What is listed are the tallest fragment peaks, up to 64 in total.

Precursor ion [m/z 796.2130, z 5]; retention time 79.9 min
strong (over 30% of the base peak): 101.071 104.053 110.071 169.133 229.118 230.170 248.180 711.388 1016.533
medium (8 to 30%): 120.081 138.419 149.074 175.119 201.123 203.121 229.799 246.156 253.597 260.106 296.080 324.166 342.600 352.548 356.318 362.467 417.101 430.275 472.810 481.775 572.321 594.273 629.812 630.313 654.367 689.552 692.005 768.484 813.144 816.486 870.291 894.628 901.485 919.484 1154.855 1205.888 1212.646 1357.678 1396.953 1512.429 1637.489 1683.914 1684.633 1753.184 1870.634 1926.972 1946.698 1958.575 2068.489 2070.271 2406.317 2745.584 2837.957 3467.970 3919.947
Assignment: VELHTHLAGQDGVMQMVEVK(+229.16)EGFPVPAHGSHALAR
Conf.: good, 90%
Could also be: none found
Chemical formula: C172[13C]4H279N50[15N]O50S2; Precursor mass error: -2.9 ppm; Bonds covered: 12 of 34; From protein: Copper chaperone PCu(A)C (RSP_2017, Q3J4W6); Protein positions: 69-103; Taxon: Cereibacter sphaeroides; Measured neutral mass: 3976.029 Da; Order taken from the database: V1-E2, L3-A8, G9-G12, M14-F23, P24-V25, A27-H28, S30-H31, A32-L33
Explained peaks: 101.071 -> immonium Q | 104.053 -> immonium M | 110.071 -> immonium H | 120.081 -> immonium F | 175.119 -> y1 | 201.123 -> a2 | 229.118 -> b2 | 230.170 -> whole tag | 246.156 -> y2 | 430.275 -> y4 | 629.812 -> b12++ | 630.313 -> b12++ M+1 | 654.367 -> y6 | 711.388 -> y7 | 901.485 -> b8 | 919.484 -> y9 | 1016.533 -> y10 | 1212.646 -> y12 | 1357.678 -> b13

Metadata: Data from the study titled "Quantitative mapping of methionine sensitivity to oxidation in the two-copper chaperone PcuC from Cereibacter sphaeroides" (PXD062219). Biological source: Cereibacter sphaeroides. Conditions of this sample: material: purified recombinant protein (PcuC). Enzymatic digestion was performed using trypsin. Spectra were acquired on Q Exactive.